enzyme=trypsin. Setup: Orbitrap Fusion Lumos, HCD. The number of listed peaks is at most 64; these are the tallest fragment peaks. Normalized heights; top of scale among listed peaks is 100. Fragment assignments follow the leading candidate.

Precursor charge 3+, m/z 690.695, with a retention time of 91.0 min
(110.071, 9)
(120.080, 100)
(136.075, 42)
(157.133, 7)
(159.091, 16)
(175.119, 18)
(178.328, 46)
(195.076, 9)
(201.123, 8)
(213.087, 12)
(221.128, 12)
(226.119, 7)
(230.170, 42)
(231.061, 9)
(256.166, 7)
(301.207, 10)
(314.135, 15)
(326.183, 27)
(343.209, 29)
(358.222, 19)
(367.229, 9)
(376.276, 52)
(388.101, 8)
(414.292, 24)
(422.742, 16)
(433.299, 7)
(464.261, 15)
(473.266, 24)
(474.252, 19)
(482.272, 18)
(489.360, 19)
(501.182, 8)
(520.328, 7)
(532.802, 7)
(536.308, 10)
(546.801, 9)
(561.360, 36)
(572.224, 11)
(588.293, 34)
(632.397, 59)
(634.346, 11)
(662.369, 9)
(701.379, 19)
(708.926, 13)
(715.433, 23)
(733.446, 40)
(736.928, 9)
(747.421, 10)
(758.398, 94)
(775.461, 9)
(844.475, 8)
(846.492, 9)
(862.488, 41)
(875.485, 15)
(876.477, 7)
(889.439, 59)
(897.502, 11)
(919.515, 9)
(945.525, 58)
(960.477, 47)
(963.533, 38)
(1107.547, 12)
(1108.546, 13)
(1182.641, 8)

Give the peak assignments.
immonium F 120.080, y_7 758.398, y_8 889.439, b_4 632.397, b_7-H2O 945.525, y_9 960.477, intact tag 230.170, b_6 862.488, b_5 733.446, b_7 963.533, b_3 561.360, y_5 588.293, y_3 343.209, y_3-NH3 326.183, b_2 414.292, b_5-H2O 715.433, y_4 474.252, y_6 701.379, y_1 175.119, y_10 iso1 1108.546, y_10 1107.547, b_1 301.207, b_6-H2O 844.475

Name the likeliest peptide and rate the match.
1. [TMT6plex]-ALFATETFAMGINMPAR (confidence 99%)

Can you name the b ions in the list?
b1, b2, b3, b4, b5, b6 and b7.

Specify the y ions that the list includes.
y1, y3, y4, y5, y6, y7, y8, y9 and y10.

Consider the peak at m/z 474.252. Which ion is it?
mz=474.252; ion=y_4; description=the last 4 residues (MPAR), charge 1+

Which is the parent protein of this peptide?
Exosome RNA helicase MTR4 (MTREX, P42285), residues 478 to 494.